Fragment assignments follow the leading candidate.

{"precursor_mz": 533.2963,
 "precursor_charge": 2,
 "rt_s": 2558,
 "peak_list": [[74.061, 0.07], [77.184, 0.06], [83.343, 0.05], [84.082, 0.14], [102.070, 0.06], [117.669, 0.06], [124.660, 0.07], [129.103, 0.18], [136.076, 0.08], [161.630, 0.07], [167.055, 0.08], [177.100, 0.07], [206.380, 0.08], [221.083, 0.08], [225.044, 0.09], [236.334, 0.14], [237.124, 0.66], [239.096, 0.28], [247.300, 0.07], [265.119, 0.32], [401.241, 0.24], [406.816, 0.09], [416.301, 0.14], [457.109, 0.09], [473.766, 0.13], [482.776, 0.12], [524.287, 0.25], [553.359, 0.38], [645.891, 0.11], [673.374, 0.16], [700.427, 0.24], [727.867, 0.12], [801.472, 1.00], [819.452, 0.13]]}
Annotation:
ion	m/z
y3	416.301
y4	553.359
y5	700.427
y6	801.472
y6++	401.241
y7++	482.776
b2	265.119
y1-H2O	129.103
y7-H2O++	473.766
a1	74.061
a2	237.124
precursor-H2O++	524.287
imm. K-NH3	84.082
imm. Y	136.076
Best candidate: TYTFHLRK, 99%
Modified residues: none
Calculated monoisotopic mass: 1064.5767 Da
Precursor mass error: +1.2 ppm
Matched intensity: 67%
Backbone bonds with an ion: 5 of 7

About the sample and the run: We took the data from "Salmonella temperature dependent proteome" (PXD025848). The sample material stems from Salmonella enterica subsp. enterica serovar Typhimurium str. 14028S. The study examines how Salmonella Typhimurium adapts its proteome to growth outside the host, combining nutrient-rich (LB) or minimal (PCN) medium with growth temperatures from 8 °C to 37 °C. Whole-cell lysates of wild-type cultures at late-log phase were analysed by label-free quantification, with three biological replicates per condition. Each lower temperature was compared with 37 °C in the same medium. Sample details: strain: 14028s (NCTC 12023); genotype: wild type; material: whole cell lysate; treatment: growth temperature 20 °C; medium: LB medium. Protease for the digest: trypsin. Instrument of acquisition: Q Exactive.